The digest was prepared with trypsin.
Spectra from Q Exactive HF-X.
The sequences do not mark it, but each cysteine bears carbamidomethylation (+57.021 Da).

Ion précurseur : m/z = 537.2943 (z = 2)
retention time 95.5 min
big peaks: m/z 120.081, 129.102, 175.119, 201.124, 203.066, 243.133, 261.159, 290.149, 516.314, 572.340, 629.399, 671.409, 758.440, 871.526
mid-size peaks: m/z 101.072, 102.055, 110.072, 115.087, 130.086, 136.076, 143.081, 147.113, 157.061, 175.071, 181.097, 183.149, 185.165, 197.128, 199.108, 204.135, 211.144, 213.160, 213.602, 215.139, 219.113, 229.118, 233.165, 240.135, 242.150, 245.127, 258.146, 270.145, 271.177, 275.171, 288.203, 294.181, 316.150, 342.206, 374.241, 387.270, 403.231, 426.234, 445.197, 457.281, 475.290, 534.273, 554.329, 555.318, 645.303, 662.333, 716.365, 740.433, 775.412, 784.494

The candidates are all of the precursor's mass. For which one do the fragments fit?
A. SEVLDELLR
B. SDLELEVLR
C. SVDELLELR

B - SDLELEVLR. Matching b and y ions: 4 for A, 10 for B and 2 for C.

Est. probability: 99%
Ion assignments: 175.119 y1, 288.203 y2, 387.270 y3, 516.314 y4, 629.399 y5, 758.440 y6, 871.526 y7, 203.066 b2, 316.150 b3, 445.197 b4, 271.177 y2-NH3, 740.433 y6-H2O, 175.071 a2, 102.055 imm E